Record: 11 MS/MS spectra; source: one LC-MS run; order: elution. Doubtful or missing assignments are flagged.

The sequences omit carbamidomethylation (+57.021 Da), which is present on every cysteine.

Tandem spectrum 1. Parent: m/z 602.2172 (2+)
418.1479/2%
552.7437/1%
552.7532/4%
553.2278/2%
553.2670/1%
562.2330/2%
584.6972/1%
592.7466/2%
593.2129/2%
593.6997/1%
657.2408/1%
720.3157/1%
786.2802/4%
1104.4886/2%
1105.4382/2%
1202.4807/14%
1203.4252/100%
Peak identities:
mz,ion
418.1479,y_2
657.2408,b_4
786.2802,b_5
553.2278,precursor-H3PO4++
593.2129,precursor-H2O++
593.6997,precursor-NH3++
1203.4252,precursor
Best candidate: Y(ph)REQEY(ph)R (prob. 90%)
Bonds covered: 2 of 6

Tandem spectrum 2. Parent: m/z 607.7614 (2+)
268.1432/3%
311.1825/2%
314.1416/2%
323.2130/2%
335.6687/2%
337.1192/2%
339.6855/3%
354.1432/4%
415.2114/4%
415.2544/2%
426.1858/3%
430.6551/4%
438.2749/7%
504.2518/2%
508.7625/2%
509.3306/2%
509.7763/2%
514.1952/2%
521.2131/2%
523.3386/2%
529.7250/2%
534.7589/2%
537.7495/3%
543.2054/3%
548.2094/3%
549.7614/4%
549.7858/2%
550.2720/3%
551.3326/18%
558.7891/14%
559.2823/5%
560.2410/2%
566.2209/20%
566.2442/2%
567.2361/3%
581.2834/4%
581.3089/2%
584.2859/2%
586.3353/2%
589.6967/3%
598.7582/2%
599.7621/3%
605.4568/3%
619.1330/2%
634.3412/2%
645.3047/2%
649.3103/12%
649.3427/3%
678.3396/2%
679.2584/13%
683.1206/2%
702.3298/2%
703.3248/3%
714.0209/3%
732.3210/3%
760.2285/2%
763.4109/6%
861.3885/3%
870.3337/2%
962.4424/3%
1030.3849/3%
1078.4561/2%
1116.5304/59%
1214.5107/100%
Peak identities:
mz,ion
649.3103,y_5
861.3885,y_7
962.4424,y_8
354.1432,b_3
566.2209,b_5
551.3326,y_5-H3PO4
763.4109,y_7-H3PO4
548.2094,b_5-H2O
558.7891,precursor-H3PO4++
598.7582,precursor-H2O++
Best candidate: HDTPDPS(ph)PLR (prob. 90%)
Bonds covered: 3 of 9

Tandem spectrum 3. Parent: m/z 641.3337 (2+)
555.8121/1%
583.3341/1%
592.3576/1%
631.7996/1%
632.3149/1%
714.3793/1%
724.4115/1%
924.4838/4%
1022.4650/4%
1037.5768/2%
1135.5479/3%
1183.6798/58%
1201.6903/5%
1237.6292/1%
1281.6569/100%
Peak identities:
mz,ion
1022.4650,b_9
1135.5479,b_10
714.3793,y_7-H3PO4
724.4115,b_7-H3PO4
924.4838,b_9-H3PO4
1037.5768,b_10-H3PO4
632.3149,precursor-H2O++
1281.6569,precursor
Best candidate: TVIRGS(ph)QAELK (prob. 60%) / T(ph)VIRGSQAELK (prob. 30%)
The doubt is over which residue is modified.

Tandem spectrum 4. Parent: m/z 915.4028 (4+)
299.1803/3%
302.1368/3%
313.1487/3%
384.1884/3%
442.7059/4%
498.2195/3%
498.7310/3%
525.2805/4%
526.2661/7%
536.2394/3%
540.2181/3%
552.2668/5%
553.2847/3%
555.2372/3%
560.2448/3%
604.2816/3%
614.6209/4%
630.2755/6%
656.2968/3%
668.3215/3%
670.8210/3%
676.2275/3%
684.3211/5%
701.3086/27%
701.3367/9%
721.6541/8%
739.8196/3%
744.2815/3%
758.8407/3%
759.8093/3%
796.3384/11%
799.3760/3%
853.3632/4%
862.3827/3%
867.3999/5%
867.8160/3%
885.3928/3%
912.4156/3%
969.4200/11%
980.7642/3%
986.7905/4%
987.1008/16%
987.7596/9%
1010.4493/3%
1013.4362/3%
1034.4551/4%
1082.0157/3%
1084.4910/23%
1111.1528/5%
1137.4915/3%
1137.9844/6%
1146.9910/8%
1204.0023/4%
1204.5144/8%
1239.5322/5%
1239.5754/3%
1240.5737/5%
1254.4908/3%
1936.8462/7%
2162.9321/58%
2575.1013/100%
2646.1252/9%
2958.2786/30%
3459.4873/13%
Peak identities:
mz,ion
701.3367,y_12++
1936.8462,y_17
2162.9321,y_19
721.6541,y_19+++
1204.0023,y_21++
1239.5322,y_22++
2575.1013,y_23
2646.1252,y_24
2958.2786,y_27
1010.4493,y_28+++
3459.4873,y_32
630.2755,b_6
701.3086,b_7
885.3928,b_9
1013.4362,b_10
1084.4910,b_11
1137.4915,y_20-H2O++
1137.9844,y_20-NH3++
867.3999,b_9-H2O
302.1368,int TEA
313.1487,int PSQ
384.1884,int APSQ
1204.5144,y_21++ 13C
Best candidate: AQETEAAPSQAPADEPEPES(ph)AAAQSQENQDTRPK (prob. 65%) / AQETEAAPSQAPADEPEPESAAAQSQENQDT(ph)RPK (prob. 15%) / AQETEAAPSQAPADEPEPESAAAQS(ph)QENQDTRPK (prob. 5%)
The doubt is over which residue is modified.

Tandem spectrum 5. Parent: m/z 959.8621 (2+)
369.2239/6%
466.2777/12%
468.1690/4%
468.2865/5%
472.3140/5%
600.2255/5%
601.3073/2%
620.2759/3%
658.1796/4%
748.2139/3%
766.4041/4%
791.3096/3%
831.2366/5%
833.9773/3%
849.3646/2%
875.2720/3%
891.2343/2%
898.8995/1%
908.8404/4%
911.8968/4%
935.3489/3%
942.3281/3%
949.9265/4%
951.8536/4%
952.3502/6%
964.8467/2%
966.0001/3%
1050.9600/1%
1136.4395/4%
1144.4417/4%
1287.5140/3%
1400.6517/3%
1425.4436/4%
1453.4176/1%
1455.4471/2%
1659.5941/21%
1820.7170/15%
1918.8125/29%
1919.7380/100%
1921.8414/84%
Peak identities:
mz,ion
369.2239,y_3
466.2777,y_4
766.4041,y_6
1287.5140,y_9
1659.5941,y_11
1453.4176,b_10
1425.4436,a_10
Best candidate: STAY(ph)EDY(ph)YYHPPPR (prob. 35%) / STAY(ph)EDYY(ph)YHPPPR (prob. 35%) / S(ph)TAYEDY(ph)YYHPPPR (prob. 5%)
The doubt is over which residue is modified.

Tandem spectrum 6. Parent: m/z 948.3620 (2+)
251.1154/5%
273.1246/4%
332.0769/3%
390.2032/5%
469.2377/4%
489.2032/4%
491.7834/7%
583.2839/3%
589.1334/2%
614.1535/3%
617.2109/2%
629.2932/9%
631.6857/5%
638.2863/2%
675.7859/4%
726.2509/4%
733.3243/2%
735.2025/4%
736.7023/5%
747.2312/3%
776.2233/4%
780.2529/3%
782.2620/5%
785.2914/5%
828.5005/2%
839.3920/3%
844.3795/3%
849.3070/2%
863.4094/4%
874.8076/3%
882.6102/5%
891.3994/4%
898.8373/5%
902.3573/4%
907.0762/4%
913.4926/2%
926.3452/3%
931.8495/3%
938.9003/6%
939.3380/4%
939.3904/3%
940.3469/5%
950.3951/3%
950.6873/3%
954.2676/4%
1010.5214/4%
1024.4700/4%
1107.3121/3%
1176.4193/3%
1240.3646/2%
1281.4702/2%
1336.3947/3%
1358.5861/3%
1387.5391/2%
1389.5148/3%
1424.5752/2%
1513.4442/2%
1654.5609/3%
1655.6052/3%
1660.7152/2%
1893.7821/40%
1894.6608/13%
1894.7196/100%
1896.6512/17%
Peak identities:
mz,ion
390.2032,y_4
1654.5609,y_13
629.2932,b_6
939.3380,precursor-H2O++
Best candidate: IQNTGDY(ph)Y(ph)DLYGGEK (prob. 25%) / IQNTGDYY(ph)DLY(ph)GGEK (prob. 15%) / IQNTGDY(ph)YDLY(ph)GGEK (prob. 15%)
The doubt is over which residue is modified.

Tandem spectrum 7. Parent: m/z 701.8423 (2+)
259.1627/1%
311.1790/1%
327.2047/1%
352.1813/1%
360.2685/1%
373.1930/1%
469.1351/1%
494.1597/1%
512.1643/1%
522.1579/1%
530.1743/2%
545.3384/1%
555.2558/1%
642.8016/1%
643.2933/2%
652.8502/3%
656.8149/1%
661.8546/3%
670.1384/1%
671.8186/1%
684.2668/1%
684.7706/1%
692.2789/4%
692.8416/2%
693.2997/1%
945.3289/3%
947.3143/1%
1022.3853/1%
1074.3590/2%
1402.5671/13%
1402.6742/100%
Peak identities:
mz,ion
545.3384,y_5
642.8016,y_10-NH3++
652.8502,precursor-H3PO4++
692.8416,precursor-H2O++
1402.6742,precursor
Best candidate: TRDEY(ph)LSLVAR (prob. 45%) / T(ph)RDEYLSLVAR (prob. 10%)
The doubt is over which residue is modified.

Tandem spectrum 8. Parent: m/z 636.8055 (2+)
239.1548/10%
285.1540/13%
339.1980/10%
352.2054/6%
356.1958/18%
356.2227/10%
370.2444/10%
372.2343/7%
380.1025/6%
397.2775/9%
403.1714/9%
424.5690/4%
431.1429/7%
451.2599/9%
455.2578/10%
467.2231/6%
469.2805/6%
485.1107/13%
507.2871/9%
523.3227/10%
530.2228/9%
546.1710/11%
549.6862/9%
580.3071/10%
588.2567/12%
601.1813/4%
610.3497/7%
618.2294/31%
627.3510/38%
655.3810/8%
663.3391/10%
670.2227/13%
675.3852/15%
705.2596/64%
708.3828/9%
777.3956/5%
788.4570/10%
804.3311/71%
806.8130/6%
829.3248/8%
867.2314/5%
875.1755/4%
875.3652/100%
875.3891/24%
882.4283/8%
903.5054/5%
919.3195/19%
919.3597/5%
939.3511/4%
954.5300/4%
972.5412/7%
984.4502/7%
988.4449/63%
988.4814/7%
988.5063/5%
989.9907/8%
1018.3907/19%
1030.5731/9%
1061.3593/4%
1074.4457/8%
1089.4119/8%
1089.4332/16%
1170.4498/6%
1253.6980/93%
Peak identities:
mz,ion
618.2294,y_4
705.2596,y_5
804.3311,y_6
875.3652,y_7
988.4449,y_8
285.1540,b_4
469.2805,b_6
655.3810,b_8
451.2599,b_6-H2O
Best candidate: GGGIIAVSY(ph)EAR (prob. 90%)
Bonds covered: 5 of 11

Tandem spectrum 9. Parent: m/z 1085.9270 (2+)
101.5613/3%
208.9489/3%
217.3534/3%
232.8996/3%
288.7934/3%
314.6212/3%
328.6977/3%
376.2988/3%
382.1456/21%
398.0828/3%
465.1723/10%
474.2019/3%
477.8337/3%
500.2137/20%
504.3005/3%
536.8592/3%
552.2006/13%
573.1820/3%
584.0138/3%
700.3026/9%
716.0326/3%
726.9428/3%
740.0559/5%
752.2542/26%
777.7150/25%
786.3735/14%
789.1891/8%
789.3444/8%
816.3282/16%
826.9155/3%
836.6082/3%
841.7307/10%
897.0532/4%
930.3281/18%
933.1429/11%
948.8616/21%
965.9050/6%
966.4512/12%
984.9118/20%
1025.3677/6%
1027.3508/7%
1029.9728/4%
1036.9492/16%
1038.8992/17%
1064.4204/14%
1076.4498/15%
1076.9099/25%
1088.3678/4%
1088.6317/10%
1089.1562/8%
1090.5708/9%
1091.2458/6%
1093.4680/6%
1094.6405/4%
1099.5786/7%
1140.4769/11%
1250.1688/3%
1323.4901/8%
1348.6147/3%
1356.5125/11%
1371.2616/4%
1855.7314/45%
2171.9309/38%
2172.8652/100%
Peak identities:
mz,ion
966.4512,y_9
1356.5125,y_11
1855.7314,y_16
700.3026,b_6
1036.9492,precursor-H3PO4++
1076.9099,precursor-H2O++
Best candidate: WEQGQADY(ph)M(ox)GADSFDNIK (prob. 55%)

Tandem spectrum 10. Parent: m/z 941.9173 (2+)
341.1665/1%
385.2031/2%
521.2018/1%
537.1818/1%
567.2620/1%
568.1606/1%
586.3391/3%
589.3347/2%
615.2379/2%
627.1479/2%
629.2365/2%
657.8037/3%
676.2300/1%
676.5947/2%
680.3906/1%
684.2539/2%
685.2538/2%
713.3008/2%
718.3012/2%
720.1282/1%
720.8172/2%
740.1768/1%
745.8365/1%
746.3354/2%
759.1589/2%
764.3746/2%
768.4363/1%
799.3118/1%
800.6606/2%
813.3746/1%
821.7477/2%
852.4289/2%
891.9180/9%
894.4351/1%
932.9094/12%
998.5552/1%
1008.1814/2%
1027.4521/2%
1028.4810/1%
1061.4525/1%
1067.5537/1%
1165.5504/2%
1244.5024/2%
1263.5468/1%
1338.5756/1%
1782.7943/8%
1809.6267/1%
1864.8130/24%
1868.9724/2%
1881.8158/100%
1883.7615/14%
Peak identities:
mz,ion
586.3391,y_4
998.5552,y_8
1165.5504,y_9
718.3012,b_7
1067.5537,y_9-H3PO4
1263.5468,y_10-NH3
932.9094,precursor-H2O++
Best candidate: EELSSGDS(ph)LSPDPWKR (prob. 30%) / EELSSGDSLS(ph)PDPWKR (prob. 25%)
The doubt is over which residue is modified.

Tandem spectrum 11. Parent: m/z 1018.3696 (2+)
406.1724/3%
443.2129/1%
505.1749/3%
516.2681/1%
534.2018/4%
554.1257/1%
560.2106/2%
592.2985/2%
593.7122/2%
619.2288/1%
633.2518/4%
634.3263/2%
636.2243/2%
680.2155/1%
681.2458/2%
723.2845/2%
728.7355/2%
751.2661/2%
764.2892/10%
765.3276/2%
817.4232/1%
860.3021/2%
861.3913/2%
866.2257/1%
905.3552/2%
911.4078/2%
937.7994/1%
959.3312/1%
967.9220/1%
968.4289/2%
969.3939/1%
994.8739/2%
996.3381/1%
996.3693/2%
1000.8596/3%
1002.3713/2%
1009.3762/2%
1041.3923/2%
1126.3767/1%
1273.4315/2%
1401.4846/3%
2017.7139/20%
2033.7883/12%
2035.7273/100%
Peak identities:
mz,ion
505.1749,y_3
636.2243,y_4
996.3381,y_7
1401.4846,y_10
534.2018,b_4
764.2892,b_6
969.3939,precursor-H3PO4++
1009.3762,precursor-H2O++
2035.7273,precursor
Best candidate: MWTDTEFENMDMY(ph)SR (prob. 65%) / MWTDTEFENMDMYS(ph)R (prob. 25%)
The doubt is over which residue is modified.

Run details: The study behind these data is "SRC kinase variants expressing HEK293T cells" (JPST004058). Species of origin: Homo sapiens. HEK293T cells expressing GFP-fused SRC kinase domain variants were compared with GFP-only control cells. Phosphopeptides were enriched and analysed by phosphoproteomics to study the effects of the variants. Conditions of this sample: strain: HEK293T; material: cell lysate; extract: TiO2 phosphopeptide enrichment. Proteins were digested with trypsin.